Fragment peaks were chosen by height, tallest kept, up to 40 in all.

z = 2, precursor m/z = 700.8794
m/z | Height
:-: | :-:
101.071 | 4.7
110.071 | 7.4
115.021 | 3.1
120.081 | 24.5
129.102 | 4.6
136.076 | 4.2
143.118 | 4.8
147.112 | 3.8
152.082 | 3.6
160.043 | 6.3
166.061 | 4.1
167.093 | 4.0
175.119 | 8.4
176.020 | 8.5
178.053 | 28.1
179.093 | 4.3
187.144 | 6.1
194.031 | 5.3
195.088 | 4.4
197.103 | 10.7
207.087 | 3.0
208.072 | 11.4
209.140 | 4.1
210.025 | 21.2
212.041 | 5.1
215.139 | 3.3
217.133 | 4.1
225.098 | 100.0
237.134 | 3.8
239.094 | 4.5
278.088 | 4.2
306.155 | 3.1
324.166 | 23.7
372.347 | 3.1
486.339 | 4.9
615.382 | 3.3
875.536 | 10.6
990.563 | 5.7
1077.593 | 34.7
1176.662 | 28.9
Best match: SHVSDFLEVVLR [0.99]
Elemental formula: C63H101N17O19
Monoisotopic mass: 1399.7460 Da
Precursor error: -1.2 ppm
Bond coverage: 7 of 11
Order not fixed by the main ion series: S1-H2, F6-L7, V9-L11
Annotation:
225.098 → b(2)
1077.593 → y(9)
1176.662 → y(10)
120.081 → immonium F
324.166 → b(3)
197.103 → a(2)
875.536 → y(7)
175.119 → y(1)
110.071 → immonium H
990.563 → y(8)
486.339 → y(4)
209.140 → internal HV-CO
237.134 → internal HV
615.382 → y(5)
306.155 → b(3)-H2O
207.087 → b(2)-H2O

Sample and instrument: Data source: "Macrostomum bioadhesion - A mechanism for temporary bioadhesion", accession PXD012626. The biological source of the sample is Macrostomum lignano. The sample: strain: DV1; material: adhesive footprints. The proteins underwent trypsin digestion. MS instrument: Q Exactive | fragmentation: HCD.